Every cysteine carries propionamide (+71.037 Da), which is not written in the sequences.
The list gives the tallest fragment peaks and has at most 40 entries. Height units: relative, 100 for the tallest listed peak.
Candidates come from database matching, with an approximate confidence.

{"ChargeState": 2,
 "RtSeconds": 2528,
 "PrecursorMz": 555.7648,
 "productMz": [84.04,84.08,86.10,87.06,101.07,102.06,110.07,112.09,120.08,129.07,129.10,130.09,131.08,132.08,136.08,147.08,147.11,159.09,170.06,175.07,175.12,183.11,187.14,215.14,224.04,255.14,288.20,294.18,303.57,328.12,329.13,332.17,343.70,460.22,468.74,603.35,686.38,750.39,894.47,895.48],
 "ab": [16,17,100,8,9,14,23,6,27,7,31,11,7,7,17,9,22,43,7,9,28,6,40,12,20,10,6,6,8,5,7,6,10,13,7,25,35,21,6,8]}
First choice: SSWM[Oxidation]DTVIR
ID confidence: 99%
Modifications: oxidation on M4 | Formula: C47H75N13O16S | Calculated monoisotopic mass: 1109.5175 Da | Precursor error: -2.2 ppm | Bond coverage: 5 of 8 | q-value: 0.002 | Protein match: Dihydrolipoyllysine-residue acetyltransferase component of pyruvate dehydrogenase complex (DLAT, P11180) | Residues: 496-504 | Neutral mass: 1109.515 Da | Peptide ends: one end was not made by the enzyme | Residues the ladder does not order: D5-V7
What each peak is:
- 86.10: immonium L/I
- 112.09: immonium R-NH3
- 147.08: a2+
- 159.09: immonium W
- 175.07: b2+
- 175.12: y1+
- 288.20: y2+
- 460.22: y7-NH3++
- 468.74: y7++
- 603.35: y5+
- 686.38: y6-CH4SO+
- 750.39: y6+

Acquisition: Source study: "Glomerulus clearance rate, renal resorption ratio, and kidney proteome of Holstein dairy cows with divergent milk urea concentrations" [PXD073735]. The material is from Bos taurus. Sample details: strain: German Holstein; material: kidney cortex and medulla; medium: total mixed ration, 15% crude protein. Digestion: trypsin. Acquisition was done on Q Exactive HF.